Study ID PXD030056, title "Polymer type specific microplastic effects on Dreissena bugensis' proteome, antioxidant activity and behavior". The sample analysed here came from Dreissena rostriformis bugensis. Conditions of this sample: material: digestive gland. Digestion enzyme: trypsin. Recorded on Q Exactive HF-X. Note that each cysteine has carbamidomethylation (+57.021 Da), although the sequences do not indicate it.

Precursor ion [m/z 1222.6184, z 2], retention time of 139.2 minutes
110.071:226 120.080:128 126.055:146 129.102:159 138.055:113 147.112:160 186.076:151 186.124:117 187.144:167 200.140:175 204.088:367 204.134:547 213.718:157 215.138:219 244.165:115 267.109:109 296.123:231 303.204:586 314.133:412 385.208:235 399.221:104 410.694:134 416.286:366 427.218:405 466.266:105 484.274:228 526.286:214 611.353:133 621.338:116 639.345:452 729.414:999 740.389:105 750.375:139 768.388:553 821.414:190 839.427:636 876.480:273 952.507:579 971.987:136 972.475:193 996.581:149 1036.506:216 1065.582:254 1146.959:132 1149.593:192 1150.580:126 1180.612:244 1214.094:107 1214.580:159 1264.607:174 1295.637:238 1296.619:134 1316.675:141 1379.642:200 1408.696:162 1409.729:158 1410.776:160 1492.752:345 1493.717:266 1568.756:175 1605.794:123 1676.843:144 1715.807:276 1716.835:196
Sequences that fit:
  TLTSVHEAILDDLCFPSEIVGK | 0.99
Mods: only the fixed ones | Share of listed intensity explained: 77% | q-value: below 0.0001 | Stretches of unproven order: T1-L2, T3-V5, P16-E18
Fragment annotation: 147.112 is y1 | 204.134 is y2 | 303.204 is y3 | 416.286 is y4 | 729.414 is y7 | 876.480 is y8 | 1036.506 is y9 | 1149.593 is y10 | 1264.607 is y11 | 1379.642 is y12 | 1492.752 is y13 | 1605.794 is y14 | 1676.843 is y15 | 971.987 is y17(2+) | 215.138 is b2 | 639.345 is b6 | 768.388 is b7 | 839.427 is b8 | 952.507 is b9 | 1065.582 is b10 | 1180.612 is b11 | 1295.637 is b12 | 1568.756 is b14 | 1715.807 is b15 | 129.102 is y1-H2O | 186.124 is y2-H2O | 385.208 is b4-H2O | 484.274 is b5-H2O | 621.338 is b6-H2O | 750.375 is b7-H2O | 821.414 is b8-H2O | 187.144 is a2 | 611.353 is a6 | 740.389 is a7 | 1214.094 is parent-NH3(2+) | 267.109 is internal-HE | 296.123 is internal-PSE-H2O | 314.133 is internal-PSE | 399.221 is internal-EIVG | 427.218 is internal-PSEI | 526.286 is internal-PSEIV | 110.071 is immonium H | 120.080 is immonium F